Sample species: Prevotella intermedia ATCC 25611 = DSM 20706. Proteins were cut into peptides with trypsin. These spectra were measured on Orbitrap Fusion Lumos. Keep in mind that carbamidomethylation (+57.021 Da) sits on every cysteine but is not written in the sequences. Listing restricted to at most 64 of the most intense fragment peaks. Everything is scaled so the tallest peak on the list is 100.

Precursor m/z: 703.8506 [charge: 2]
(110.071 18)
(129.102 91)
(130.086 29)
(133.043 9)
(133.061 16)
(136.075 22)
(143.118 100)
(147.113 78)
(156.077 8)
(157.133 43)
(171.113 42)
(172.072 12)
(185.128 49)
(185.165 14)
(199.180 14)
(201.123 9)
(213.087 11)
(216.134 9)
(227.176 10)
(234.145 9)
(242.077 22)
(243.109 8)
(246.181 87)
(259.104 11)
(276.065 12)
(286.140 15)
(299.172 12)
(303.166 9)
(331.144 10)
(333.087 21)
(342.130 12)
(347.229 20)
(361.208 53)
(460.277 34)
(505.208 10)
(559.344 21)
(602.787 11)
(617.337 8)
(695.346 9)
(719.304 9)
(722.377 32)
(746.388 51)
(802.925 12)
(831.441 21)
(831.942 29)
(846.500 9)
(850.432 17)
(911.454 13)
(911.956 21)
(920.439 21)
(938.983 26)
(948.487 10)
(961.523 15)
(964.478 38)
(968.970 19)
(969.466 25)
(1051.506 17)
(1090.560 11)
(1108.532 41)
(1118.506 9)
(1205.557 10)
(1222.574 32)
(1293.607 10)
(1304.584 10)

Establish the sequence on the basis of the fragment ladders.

The 2+ precursor at m/z 703.8506 corresponds to a neutral mass of 1405.687 Da.

For the y series, read from the C-terminus and start from water plus a proton (19.018):
y1 147.113: +128.095 = K
y2 246.181: +99.068 = V
y3 361.208: +115.027 = D
y4 460.277: +99.069 = V
y5 559.344: +99.067 = V
y6 722.377: +163.033 = M(+31.99)
y7 850.432: +128.055 = Q
y8 964.478: +114.046 = N
y9 1051.506: +87.028 = S
y10 1108.532: +57.026 = G
y11 1222.574: +114.042 = N
y12 1293.607: +71.033 = A
Taking the last y ion from MH+ leaves 113.09 = L/I

b series, N-terminal residue first, counted from a proton (1.007):
b2 185.128: +184.121 = a gap that fits A + L/I (order open)
b3 299.172: +114.044 = N

Match: LANGSNQM[Dioxidation]VVDVK, calculated mass 1405.687 Da. The masses do not tell L from I, so that choice is not read from the ladders.

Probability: 90%
Annotated peaks: [(129.10, "y1-H2O"), (130.09, "y1-NH3"), (147.11, "y1"), (157.13, "a2"), (172.07, "NG internal"), (185.13, "b2"), (243.11, "NQ internal"), (246.18, "y2"), (259.10, "NGS internal"), (299.17, "b3"), (361.21, "y3"), (460.28, "y4"), (505.21, "NQM[Dioxidation]V internal"), (559.34, "y5"), (602.79, "y11-H2O++"), (722.38, "y6"), (850.43, "y7"), (964.48, "y8"), (1051.51, "y9"), (1108.53, "y10"), (1205.56, "y11-NH3"), (1222.57, "y11"), (1293.61, "y12")]